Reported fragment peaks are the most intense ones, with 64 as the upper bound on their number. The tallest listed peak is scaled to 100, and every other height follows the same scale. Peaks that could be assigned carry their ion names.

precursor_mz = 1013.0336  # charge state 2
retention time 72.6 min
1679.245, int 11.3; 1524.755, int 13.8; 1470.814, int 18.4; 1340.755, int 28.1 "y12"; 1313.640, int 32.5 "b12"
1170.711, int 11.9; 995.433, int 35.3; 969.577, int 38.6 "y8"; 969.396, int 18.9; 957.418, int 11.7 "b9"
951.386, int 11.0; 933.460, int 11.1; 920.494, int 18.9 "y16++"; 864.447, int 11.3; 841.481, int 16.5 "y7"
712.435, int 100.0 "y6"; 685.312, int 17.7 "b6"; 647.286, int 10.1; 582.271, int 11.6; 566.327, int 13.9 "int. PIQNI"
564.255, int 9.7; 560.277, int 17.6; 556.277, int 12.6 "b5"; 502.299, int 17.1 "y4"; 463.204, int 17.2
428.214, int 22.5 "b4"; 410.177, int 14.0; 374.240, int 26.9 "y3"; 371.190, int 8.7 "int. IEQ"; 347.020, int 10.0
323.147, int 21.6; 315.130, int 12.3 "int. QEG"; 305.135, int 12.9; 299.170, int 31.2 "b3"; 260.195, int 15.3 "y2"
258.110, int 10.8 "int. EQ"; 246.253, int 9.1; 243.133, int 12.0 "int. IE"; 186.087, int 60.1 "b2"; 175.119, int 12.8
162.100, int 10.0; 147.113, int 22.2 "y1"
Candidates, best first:
1. ANIEQEGNTVKEPIQNIK	0.99
Modifications: none | Molecular formula: C86H145N25O31 | Monoisotopic mass: 2024.0538 Da | Mass error: -0.6 ppm | Backbone bonds with an ion: 13 of 17 | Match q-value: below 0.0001 | Source protein: Lipoxygenase 2, chloroplastic (LOX2, P38418) | Protein's organism: Arabidopsis thaliana | Observed mass: 2024.053 Da

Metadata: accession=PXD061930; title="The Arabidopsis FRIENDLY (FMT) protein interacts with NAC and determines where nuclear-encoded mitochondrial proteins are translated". Derived from Arabidopsis thaliana. The study asks which proteins are near the Arabidopsis FRIENDLY (FMT) protein during translation, using TurboID proximity labelling. Seedlings expressing Turbo-FMT or the Turbo-YFP control were labelled with biotin, with or without prior cycloheximide to block translation. Biotinylated proteins were purified and identified by LC-MS/MS. The sample: material: seedlings; time: 8 days growth, 6 h biotin labelling; medium: liquid medium; extract: streptavidin-purified biotinylated proteins, on-bead trypsin digest. The protein sample was treated with trypsin for digestion. Note that the instrument was Q Exactive Plus.